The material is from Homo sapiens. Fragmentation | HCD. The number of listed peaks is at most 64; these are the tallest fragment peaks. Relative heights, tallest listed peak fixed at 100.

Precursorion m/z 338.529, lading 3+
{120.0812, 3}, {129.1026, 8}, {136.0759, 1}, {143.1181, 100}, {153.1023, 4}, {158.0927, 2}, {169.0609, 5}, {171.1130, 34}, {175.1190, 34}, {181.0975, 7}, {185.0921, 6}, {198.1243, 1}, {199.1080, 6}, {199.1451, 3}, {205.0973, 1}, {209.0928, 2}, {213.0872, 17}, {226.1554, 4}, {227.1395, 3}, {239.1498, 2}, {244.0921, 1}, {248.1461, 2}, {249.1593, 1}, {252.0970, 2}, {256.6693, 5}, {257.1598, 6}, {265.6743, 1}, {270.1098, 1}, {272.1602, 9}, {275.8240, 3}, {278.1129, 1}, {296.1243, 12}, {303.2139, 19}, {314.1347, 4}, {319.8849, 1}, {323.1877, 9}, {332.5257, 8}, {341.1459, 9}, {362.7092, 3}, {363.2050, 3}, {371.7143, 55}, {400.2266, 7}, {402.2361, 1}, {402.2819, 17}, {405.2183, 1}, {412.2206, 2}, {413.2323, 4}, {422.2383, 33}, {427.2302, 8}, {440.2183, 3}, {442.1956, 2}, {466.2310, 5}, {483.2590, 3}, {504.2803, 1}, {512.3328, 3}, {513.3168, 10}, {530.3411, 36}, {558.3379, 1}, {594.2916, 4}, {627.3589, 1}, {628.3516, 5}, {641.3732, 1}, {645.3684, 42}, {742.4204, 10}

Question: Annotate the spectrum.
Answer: 143.1181 a2+ | 371.7143 y6++ | 645.3684 y5+ | 530.3411 y4+ | 171.1130 b2+ | 175.1190 y1+ | 422.2383 y7++ | 303.2139 y2+ | 402.2819 y3+ | 213.0872 int. PD | 296.1243 int. TPD-H2O | 742.4204 y6+ | 513.3168 y4-NH3+ | 323.1877 y5++ | 272.1602 b3+ | 341.1459 int. PDQ | 332.5257 p-H2O+++ | 181.0975 int. TP-H2O | 199.1080 int. TP | 185.0921 int. PD-CO | 257.1598 y4-NH3++ | 466.2310 b5-H2O+ | 153.1023 b2-H2O+ | 314.1347 int. TPD | 594.2916 b6-H2O+ | 413.2323 y7-H2O++ | 512.3328 y4-H2O+ | 362.7092 y6-H2O++ | 363.2050 y6-NH3++ | 158.0927 y1-NH3+ | 248.1461 y6+++ | 442.1956 int. TPDQ | 265.6743 y4++ | 244.0921 int. DQ | 627.3589 y5-H2O+

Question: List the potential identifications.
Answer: GLTPDQVKR
ID confidence: secure, 99%
Other contenders: none